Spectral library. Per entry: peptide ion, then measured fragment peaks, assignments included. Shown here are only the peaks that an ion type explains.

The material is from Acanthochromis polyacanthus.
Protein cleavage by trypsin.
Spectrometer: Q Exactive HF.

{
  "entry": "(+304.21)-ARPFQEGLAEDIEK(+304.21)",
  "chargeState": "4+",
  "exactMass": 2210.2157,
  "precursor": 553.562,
  "msms": [[101.071,5,"Imm-Q"],[102.055,32,"Imm-E"],[305.210,28,"tag ion"],[316.112,16,"AED internal"],[376.247,11,"b_1"],[451.316,100,"y_1"],[532.345,9,"b_2"],[545.800,15,"b_7++"],[562.351,23,"y_2-H2O"],[580.359,59,"y_2"],[602.345,11,"b_8++"],[637.860,5,"b_9++"],[693.444,4,"y_3"],[759.892,23,"b_11++"],[1090.594,11,"b_7"]]
}
Estimated confidence: very high, 99%

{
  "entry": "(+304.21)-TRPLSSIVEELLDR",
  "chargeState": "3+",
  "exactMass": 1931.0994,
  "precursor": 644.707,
  "msms": [[102.055,9,"Imm-E"],[112.087,5,"Imm-R-NH3"],[158.092,5,"y_1-NH3"],[175.119,100,"y_1"],[273.119,12,"y_2-NH3"],[290.145,4,"y_2"],[305.210,12,"tag ion"],[403.231,8,"y_3"],[516.317,22,"y_4"],[545.332,12,"b_2-NH3"],[774.399,31,"y_6"],[873.472,19,"y_7"],[1059.648,5,"b_7"],[1160.622,5,"y_10"],[1370.750,4,"y_12"],[1371.751,5,"y_12 13C"]]
}
Estimated confidence: very high, 99%

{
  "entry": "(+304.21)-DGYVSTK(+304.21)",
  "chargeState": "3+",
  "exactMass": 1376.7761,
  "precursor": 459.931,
  "msms": [[136.076,100,"Imm-Y"],[189.086,7,"ST internal"],[305.210,21,"tag ion"],[420.237,25,"b_1"],[451.316,59,"y_1"],[477.259,54,"b_2"],[552.362,19,"y_2"],[612.329,42,"a_3"],[639.396,23,"y_3"],[640.316,62,"b_3"]]
}
Estimated confidence: very high, 99%